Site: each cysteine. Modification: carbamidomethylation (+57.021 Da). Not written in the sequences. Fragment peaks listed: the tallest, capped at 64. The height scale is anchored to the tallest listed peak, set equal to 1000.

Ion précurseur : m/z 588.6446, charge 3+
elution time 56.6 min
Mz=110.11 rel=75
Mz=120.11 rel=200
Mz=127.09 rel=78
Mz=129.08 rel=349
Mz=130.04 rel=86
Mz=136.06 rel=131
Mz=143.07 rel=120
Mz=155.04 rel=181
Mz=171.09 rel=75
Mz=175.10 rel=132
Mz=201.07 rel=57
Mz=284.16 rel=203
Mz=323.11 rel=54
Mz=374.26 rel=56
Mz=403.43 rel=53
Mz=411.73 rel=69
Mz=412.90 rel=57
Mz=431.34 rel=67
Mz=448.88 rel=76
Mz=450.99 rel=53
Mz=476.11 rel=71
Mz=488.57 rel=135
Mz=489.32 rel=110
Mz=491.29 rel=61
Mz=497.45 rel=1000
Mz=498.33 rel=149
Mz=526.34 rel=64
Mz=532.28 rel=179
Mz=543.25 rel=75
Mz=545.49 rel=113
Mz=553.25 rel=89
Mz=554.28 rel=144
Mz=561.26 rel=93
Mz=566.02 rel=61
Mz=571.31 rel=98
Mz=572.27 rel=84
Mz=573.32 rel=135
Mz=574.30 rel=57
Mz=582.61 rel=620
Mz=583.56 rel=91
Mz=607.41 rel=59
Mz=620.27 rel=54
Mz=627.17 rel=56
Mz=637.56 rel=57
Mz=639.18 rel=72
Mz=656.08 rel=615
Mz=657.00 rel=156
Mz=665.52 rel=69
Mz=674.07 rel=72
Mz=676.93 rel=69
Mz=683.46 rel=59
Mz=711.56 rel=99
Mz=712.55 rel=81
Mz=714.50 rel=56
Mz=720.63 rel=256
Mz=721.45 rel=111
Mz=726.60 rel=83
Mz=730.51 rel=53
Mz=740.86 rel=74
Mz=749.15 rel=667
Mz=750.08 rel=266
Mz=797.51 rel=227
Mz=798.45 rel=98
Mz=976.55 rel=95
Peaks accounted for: 120.11 -> Imm-F | 143.07 -> a2 | 171.09 -> b2 | 175.10 -> y1 | 448.88 -> y9++ | 497.45 -> y10++ | 532.28 -> y16+++ | 554.28 -> y11++ | 573.32 -> a6 or y12-H2O++ | 656.08 -> y13++ | 711.56 -> y14-H2O++ | 720.63 -> y14++ | 749.15 -> y15++ | 797.51 -> y16++
Best match: GLPGEFGLPGPAGPRGER (0.99)
Theoretical neutral mass: 1762.9115 Da | Error: +0.3 ppm | Explained intensity: 43% | Bonds covered: 8 of 17 | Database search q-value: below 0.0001 | Protein match: Collagen alpha-2(I) chain (Col1a2, Q01149) | Position in protein: 580-597 | Organism: Mus musculus | Neutral mass: 1762.912 Da

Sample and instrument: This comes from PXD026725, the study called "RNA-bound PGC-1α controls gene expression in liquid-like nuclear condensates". The sample originates from Mus musculus. Proteins were subjected to digestion with trypsin. Fragment tolerance: 0.5 m/z.